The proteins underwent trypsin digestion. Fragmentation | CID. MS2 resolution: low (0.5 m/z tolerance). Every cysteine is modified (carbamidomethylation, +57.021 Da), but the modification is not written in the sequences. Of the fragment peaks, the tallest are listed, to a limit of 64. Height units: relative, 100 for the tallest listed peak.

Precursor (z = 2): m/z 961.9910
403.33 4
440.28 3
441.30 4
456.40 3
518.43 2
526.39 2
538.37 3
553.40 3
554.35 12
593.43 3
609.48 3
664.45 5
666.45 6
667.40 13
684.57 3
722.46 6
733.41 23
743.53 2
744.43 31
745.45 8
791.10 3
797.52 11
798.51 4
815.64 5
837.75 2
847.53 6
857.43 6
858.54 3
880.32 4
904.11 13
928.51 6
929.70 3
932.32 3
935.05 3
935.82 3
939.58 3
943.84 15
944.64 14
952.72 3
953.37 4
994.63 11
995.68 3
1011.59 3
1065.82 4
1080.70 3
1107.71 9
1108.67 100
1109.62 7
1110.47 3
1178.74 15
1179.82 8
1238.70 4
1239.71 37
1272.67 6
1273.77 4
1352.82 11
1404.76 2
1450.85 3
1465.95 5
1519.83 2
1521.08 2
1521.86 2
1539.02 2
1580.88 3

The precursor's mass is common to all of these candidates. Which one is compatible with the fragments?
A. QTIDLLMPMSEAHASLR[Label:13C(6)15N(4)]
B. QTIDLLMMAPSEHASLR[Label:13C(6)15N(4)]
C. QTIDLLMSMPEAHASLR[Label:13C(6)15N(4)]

Option A, QTIDLLMPMSEAHASLR[Label:13C(6)15N(4)]. Matched b and y ions per candidate: 18 for A, 15 for B and 15 for C.

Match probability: 0.99
Fragment matches:
mz,ion
440.28,b4-H2O
441.30,b4-NH3
456.40,y4
553.40,b5-H2O
554.35,b5-NH3
593.43,y5
664.45,y6
666.45,b6-H2O
667.40,b6-NH3
684.57,b6
733.41,y13²⁺
791.10,y14²⁺
797.52,b7-H2O
815.64,b7
847.53,y15²⁺
994.63,y9-NH3
995.68,y9-NH3+i
1011.59,y9
1108.67,y10
1109.62,y10+i
1239.71,y11
1352.82,y12
1450.85,b13-NH3
1465.95,y13
1580.88,y14